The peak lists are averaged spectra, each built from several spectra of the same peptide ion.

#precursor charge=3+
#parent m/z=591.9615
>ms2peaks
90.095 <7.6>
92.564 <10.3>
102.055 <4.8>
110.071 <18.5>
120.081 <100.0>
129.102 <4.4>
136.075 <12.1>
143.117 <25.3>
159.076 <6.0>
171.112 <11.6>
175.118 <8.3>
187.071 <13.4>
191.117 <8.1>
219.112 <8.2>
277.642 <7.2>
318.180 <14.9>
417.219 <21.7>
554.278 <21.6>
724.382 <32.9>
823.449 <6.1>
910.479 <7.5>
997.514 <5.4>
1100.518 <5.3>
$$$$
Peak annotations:
102.06: E immonium
110.07: H immonium
120.08: F immonium
143.12: a2
159.08: internal GE-CO
171.11: b2
175.12: y1
187.07: internal GE
191.12: internal FA-CO
219.11: internal FA
277.64: y5^2
318.18: b3
417.22: y4
554.28: y5
724.38: y7
823.45: y8
910.48: y9
997.51: y10
1100.52: y11
Best match: GLFAVGECSSVGLHGANR
Est. probability: 0.99
Modifications: none; Taxon: Escherichia coli; Order not fixed by the main ion series: G1-L2, A4-E7, G12-L13, G15-N17

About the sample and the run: Species of origin: Escherichia coli. Precursors were fragmented using HCD.